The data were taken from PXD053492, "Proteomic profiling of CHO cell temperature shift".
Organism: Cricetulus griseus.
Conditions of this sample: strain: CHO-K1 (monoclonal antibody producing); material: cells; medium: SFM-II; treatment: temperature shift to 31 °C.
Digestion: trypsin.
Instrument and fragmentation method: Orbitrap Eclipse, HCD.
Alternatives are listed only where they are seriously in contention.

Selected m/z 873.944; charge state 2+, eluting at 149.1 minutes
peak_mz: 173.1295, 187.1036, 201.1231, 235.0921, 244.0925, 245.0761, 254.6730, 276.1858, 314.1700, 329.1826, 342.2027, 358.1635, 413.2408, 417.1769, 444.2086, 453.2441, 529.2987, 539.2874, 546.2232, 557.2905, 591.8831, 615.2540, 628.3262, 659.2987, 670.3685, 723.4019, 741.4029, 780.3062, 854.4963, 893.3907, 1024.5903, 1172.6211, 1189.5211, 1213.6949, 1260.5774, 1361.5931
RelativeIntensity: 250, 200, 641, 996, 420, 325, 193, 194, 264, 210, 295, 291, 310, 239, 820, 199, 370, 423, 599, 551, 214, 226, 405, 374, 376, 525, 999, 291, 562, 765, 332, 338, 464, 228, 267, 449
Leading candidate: SLQDIIAILGMDELSE (very high, 99%)
Theoretical neutral mass: 1745.8757 Da | Share of listed intensity explained: 57% | Bond coverage: 8 of 15 | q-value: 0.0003 | Neutral mass: 1745.873 Da | Specificity: one end was not made by the enzyme | Stretches of unproven order: S1-L2, A7-I8, G10-L14, S15-E16
Ion assignments:
173.13	a2
201.12	b2
235.09	y2
244.09	internal-QD
245.08	internal-DE
329.18	b3
342.20	internal-DII
413.24	internal-DIIA
417.18	internal-LGMD
444.21	b4
529.30	a5
539.29	b5-H2O
557.29	b5
670.37	b6
723.40	b7-H2O
780.31	y7
854.50	b8
893.39	y8